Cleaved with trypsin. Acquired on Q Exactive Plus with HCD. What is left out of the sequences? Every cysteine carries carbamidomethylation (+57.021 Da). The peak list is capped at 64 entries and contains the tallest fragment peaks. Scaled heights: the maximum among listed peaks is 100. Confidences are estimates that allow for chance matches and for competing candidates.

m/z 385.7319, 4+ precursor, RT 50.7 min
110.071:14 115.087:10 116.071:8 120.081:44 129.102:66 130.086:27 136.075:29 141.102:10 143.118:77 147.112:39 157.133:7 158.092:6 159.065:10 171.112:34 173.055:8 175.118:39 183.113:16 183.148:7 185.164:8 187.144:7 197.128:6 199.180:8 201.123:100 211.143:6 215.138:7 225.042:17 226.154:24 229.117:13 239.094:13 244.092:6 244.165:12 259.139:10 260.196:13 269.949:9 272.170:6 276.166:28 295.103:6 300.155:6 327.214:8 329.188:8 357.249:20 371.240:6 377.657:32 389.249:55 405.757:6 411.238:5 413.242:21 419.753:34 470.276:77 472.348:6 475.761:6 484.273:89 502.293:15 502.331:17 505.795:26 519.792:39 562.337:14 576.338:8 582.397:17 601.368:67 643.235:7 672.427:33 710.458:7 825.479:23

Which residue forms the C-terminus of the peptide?
Arginine, R.

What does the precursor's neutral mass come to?
1538.898 Da [(m/z − 1.00728) × 4].

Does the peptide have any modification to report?
No reportable modification.

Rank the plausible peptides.
GLRVARANEALLTR 0.99

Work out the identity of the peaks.
b9²⁺	484.27
a2	143.12
y3	389.25
y1	175.12
b10²⁺	519.79
b8²⁺	419.75
b2	171.11
y2	276.17
y4	502.33
y2-NH3	259.14
b3	327.21
b11²⁺	576.34
y3-H2O	371.24
y1-NH3	158.09
b9-NH3²⁺	475.76
b8-NH3²⁺	411.24

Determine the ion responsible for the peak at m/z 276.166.
The annotation at m/z 276.166 is y2, which stands for the last 2 residues (TR), charge 1+.

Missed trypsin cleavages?
2 left uncut: after R3 and R6.